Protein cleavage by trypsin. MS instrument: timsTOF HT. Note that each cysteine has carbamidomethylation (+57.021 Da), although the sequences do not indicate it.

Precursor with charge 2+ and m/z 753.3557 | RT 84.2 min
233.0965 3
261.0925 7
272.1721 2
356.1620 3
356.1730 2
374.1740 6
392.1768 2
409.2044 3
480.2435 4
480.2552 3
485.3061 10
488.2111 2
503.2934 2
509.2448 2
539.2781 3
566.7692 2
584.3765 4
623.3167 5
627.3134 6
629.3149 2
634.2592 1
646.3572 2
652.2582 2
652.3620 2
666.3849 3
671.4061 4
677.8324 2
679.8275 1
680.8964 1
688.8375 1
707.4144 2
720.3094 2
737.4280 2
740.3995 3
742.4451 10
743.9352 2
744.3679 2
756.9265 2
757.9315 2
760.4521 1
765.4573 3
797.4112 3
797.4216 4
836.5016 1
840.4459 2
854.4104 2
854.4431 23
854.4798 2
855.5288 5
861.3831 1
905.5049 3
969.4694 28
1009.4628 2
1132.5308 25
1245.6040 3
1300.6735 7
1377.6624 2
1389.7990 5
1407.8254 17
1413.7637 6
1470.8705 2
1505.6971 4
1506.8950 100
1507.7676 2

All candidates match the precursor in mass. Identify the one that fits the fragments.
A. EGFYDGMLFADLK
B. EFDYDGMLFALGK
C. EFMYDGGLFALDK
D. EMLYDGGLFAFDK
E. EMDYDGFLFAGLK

(D)

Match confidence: high, 99%
Matched peaks: [(409.20, "y3"), (480.24, "y4"), (627.31, "y5"), (740.40, "y6"), (797.42, "y7"), (854.44, "y8"), (969.47, "y9"), (1132.53, "y10"), (566.77, "y10++"), (1245.60, "y11"), (623.32, "y11++"), (688.84, "y12++"), (261.09, "b2"), (374.17, "b3"), (652.26, "b5"), (392.18, "y3-NH3"), (679.83, "y12-H2O++"), (356.16, "b3-H2O"), (634.26, "b5-H2O"), (861.38, "b8-H2O"), (233.10, "a2"), (1505.70, "parent")]